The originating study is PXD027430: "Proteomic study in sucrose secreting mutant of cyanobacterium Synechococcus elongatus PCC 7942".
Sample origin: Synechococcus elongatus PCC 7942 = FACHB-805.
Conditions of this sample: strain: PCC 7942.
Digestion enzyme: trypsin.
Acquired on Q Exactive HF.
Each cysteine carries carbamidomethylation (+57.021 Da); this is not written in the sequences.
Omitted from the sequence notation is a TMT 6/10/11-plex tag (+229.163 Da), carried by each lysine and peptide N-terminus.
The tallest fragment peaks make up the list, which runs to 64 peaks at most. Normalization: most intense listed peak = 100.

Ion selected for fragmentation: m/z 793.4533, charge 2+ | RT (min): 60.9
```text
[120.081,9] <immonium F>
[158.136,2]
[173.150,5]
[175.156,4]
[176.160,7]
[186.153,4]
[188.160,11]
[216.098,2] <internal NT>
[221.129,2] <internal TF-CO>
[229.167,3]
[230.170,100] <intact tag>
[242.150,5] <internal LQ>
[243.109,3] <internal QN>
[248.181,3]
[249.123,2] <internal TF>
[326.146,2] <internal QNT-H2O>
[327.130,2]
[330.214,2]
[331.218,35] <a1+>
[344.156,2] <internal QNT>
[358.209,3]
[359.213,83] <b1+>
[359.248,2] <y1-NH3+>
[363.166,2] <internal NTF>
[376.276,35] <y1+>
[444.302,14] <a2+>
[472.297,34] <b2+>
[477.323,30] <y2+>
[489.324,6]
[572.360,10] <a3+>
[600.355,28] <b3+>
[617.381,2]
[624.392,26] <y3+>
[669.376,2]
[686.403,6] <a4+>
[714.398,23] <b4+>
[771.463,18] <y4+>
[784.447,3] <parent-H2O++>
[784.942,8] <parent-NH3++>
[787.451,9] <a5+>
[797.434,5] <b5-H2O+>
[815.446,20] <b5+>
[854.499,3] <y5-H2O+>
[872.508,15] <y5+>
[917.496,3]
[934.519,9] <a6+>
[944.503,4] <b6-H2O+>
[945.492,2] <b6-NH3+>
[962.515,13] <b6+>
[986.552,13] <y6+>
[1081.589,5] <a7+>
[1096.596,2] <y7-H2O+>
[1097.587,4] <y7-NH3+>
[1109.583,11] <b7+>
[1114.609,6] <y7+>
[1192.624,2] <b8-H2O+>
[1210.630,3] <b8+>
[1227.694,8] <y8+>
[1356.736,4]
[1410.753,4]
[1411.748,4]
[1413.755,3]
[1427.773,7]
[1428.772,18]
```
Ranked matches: {"ELQNTFFTK": 0.99}
Precursor error: +0.2 ppm
Bond coverage: 8 of 8
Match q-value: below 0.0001
Protein's organism: Synechococcus sp.
Observed mass: 1584.892 Da